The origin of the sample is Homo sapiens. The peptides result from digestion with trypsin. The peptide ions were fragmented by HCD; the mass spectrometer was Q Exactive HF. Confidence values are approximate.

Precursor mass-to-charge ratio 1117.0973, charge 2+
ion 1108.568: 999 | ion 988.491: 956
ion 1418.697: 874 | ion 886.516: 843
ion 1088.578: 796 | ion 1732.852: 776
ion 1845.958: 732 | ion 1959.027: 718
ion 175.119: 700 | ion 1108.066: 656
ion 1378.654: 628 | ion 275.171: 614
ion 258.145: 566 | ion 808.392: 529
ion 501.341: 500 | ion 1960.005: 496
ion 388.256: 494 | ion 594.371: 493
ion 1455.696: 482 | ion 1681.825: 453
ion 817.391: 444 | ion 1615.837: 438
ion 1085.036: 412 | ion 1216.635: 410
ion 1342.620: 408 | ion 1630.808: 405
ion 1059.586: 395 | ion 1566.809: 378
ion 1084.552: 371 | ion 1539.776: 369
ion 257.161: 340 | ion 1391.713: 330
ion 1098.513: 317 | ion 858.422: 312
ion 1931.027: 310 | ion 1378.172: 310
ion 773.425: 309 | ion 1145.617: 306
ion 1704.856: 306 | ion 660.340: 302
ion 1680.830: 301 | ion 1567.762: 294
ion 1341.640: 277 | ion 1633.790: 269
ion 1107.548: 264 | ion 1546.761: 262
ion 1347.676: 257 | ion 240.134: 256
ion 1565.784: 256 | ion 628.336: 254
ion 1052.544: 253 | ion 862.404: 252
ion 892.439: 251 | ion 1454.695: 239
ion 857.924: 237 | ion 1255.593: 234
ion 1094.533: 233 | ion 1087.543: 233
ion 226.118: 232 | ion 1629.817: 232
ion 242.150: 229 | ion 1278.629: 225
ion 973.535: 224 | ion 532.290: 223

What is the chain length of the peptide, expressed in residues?
The peptide has 19 residues.

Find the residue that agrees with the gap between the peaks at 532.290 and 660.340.
It works out to 128.050, which fits glutamine (Q) (residue mass 128.059).

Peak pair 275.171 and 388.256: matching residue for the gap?
The residue mass of leucine or isoleucine (L/I) is 113.084, which matches the gap of 113.085.

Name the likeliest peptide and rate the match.
DRFIQLLSDQSDQSVLIQK
Confidence in the match: 0.99

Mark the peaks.
242.150 internal IQ
257.161 y(2)-H2O+
258.145 y(2)-NH3+
275.171 y(2)+
388.256 y(3)+
501.341 y(4)+
532.290 b(4)+
660.340 b(5)+
773.425 b(6)+
808.392 b(14)-H2O++
817.391 b(14)++
857.924 b(15)-H2O++
858.422 b(15)-NH3++
886.516 b(7)+
973.535 b(8)+
1059.586 y(18)++
1088.578 b(9)+
1108.568 p-NH3++
1145.617 y(10)+
1216.635 b(10)+
1347.676 y(12)+
1418.697 b(12)+
1546.761 b(13)+
1633.790 b(14)+
1704.856 a(15)+
1732.852 b(15)+
1845.958 b(16)+
1931.027 a(17)+
1959.027 b(17)+

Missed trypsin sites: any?
The missed-cleavage count is 1, with no cut after R2.